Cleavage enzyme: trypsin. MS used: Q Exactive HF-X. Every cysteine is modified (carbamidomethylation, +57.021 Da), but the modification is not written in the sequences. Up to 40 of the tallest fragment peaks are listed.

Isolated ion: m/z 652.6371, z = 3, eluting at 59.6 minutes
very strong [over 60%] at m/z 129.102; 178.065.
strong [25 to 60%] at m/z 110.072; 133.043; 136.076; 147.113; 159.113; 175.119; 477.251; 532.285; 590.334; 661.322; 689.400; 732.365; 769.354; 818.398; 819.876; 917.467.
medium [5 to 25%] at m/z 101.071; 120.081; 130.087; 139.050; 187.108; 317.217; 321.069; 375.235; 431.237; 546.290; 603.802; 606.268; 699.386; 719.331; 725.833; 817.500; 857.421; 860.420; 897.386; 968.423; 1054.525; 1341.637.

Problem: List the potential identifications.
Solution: AYYHAFSGAQQAETAANR [0.99]

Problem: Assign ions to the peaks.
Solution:
101.071	imm Q
110.072	imm H
120.081	imm F
136.076	imm Y
175.119	y1
431.237	y4
532.285	y5
606.268	b5
661.322	y6
732.365	y7
860.420	y8
897.386	b8
968.423	b9

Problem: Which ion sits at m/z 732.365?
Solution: m/z 732.365 is y7: the last 7 residues (AETAANR), charge 1+.